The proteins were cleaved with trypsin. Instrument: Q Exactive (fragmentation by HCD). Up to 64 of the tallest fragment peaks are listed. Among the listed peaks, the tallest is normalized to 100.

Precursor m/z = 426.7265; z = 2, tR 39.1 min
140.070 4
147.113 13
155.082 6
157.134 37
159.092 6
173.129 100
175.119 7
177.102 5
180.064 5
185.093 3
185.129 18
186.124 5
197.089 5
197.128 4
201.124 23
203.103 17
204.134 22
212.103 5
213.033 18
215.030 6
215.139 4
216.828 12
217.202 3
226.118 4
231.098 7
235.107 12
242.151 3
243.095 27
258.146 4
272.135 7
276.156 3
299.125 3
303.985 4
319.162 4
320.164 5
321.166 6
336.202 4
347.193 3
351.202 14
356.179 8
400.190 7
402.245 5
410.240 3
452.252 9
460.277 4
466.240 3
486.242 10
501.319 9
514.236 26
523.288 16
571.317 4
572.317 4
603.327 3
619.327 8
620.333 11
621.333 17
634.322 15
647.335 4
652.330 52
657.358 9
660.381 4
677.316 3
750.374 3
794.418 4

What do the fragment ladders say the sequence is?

The precursor ion at m/z 426.7265 carries charge 2+, so its neutral mass is 851.438 Da.

y-ion ladder, read starting at the C-terminus, from H2O plus a proton (19.018):
y1 147.113: +128.095 = K
y2 204.134: +57.021 = G
y3 351.202: +147.068 = F
y4 452.252: +101.050 = T
y5 523.288: +71.036 = A
y6 652.330: +129.042 = E
Remaining mass between the last y ion and MH+: 200.12 = perhaps L/I + S, or T + V (order unknown)

That gives [200.12 Da]EATFGK; these steps do not settle the rest.

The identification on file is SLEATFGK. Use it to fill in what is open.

The gap of 200.12 is SL, calculated 200.116.
Calculated mass 851.439 Da; observed 851.438 Da.

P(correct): 99%
Peak assignments:
147.113	y1
204.134	y2
351.202	y3
452.252	y4
523.288	y5
652.330	y6
201.124	b2
186.124	y2-H2O
634.322	y6-H2O
173.129	a2